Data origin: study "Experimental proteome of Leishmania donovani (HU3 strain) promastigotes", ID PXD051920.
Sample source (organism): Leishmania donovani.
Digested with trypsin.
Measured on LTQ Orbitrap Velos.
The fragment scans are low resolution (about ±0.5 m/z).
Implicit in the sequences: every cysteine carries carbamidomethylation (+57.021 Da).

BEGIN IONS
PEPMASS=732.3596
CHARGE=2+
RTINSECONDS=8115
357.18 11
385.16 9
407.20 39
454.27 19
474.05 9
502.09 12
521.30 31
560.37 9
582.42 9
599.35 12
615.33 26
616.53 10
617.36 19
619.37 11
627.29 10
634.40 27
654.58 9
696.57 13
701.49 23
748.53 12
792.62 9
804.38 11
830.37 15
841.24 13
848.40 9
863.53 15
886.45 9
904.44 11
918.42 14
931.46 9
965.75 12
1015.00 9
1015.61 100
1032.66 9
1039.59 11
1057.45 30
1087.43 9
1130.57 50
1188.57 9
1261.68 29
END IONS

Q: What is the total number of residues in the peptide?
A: Peptide length = 13 residues.

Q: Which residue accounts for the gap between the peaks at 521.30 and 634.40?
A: A residue mass of 113.08, that of leucine or isoleucine (L/I), matches the observed gap of 113.10.

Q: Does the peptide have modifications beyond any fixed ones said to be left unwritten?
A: Modifications to report: none.

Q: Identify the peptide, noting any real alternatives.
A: AMMDPNGILNPYK (confidence 99%)

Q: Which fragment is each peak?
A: y3 (407.20) | y4 (521.30) | y5-NH3 (617.36) | y5 (634.40) | y7 (804.38) | b8 (830.37) | y8 (918.42) | y9 (1015.61) | b10 (1057.45) | y10 (1130.57) | y11 (1261.68)

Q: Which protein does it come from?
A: Actin interacting protein-like protein (CGC20_18100, A0A3Q8IEJ5), residues 499 to 511.